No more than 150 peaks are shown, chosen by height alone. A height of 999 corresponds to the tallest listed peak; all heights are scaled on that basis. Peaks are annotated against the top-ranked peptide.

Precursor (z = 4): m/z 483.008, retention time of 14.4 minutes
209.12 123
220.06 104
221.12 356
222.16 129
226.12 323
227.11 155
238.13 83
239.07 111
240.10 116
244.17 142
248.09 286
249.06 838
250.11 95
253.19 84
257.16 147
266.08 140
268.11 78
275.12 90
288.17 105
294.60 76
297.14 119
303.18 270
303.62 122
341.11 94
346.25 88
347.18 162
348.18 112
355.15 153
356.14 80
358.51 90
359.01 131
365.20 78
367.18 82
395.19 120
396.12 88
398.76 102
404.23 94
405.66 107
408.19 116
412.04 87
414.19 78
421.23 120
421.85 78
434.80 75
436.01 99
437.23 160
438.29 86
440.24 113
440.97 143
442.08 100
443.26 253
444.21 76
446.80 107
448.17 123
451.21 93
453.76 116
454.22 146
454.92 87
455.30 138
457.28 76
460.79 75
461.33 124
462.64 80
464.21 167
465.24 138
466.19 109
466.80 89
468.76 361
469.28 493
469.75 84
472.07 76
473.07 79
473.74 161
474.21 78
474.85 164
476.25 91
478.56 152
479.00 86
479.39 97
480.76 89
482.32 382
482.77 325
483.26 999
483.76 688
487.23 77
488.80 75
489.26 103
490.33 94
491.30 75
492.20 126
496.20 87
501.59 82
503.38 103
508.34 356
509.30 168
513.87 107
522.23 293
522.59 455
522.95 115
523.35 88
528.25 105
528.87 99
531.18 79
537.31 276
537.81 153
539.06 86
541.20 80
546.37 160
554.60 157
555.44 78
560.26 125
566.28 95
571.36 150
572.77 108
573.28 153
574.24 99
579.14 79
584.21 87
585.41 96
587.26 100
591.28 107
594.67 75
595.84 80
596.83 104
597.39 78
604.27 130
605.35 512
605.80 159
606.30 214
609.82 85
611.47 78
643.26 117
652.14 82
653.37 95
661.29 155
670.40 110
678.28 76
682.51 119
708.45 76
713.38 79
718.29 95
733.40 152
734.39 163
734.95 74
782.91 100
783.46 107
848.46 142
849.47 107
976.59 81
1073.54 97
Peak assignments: 421.23 y3+, 508.34 y4+, 605.35 y5+, 303.18 y5++, 733.40 y6+, 848.46 y7+, 976.59 y8+, 488.80 y8++, 1073.54 y9+, 537.31 y9++, 734.39 y12++, 522.59 y13+++, 266.08 b2+, 365.20 b3+, 591.28 b5+, 248.09 b2-H2O+, 249.06 b2-NH3+
Best match: QHVPEQHPKDKPSFVR 99%
PTMs: none
Formula: C86H133N27O24
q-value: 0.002
From protein: Protein unc-45 homolog A (UNC45A, Q9H3U1)
Residues: 618-633
Protein's organism: Homo sapiens
Order not fixed by the main ion series: Q1-H2, Q6-H7, F14-R16

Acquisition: The sample is from Homo sapiens. Sample details: strain: HEK293A; material: cells; genotype: co-transfected NTD-RRP1B and CTD-PP1g split TurboID; treatment: biotin labeling; time: 4 h biotin labeling; extract: streptavidin affinity purification, on-bead digestion. Proteins were subjected to digestion with trypsin. Instrument used: LTQ Orbitrap. Fragmentation used: HCD. The fragment scans are low resolution (about ±0.5 m/z).